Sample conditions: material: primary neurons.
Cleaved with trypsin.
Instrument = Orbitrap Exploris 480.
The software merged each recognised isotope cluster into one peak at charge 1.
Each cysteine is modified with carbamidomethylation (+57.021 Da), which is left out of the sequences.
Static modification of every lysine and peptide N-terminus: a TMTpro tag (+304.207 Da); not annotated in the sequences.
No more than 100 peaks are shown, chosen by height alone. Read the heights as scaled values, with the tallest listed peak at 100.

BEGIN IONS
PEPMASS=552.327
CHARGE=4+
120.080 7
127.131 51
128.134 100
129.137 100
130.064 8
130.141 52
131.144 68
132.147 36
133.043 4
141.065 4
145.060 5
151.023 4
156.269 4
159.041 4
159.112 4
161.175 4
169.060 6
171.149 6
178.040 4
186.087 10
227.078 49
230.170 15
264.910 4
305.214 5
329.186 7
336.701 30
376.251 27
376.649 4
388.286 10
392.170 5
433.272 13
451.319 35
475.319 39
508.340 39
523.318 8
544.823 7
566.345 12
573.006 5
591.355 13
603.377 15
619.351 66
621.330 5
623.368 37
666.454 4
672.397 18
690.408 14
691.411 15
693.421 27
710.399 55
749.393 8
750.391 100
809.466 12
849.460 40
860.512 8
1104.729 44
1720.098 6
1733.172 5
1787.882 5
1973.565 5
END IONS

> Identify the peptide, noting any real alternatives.
AVQSIGNLGQQLGQGK
Certainty: 0.99

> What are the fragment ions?
y1 = 451.319, y2 = 508.340, y4 = 693.421, b1 = 376.251, b2 = 475.319, b3 = 603.377, b4 = 690.408, b6 = 860.512, b4-H2O = 672.397, cleaved tag = 305.214, reporter ion = 127.131, reporter ion = 128.134, reporter ion = 129.137, reporter ion = 130.141, reporter ion = 131.144, reporter ion = 132.147

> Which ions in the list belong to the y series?
y1, y2 and y4.

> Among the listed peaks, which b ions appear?
b1, b2, b3, b4 and b6.

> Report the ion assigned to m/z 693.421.
m/z 693.421 is assigned as y4, that is, the last 4 residues (GQGK), charge 1+.

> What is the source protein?
RAS protein activator like 1 (Rasal1, D3ZHY9), residues 504 to 519.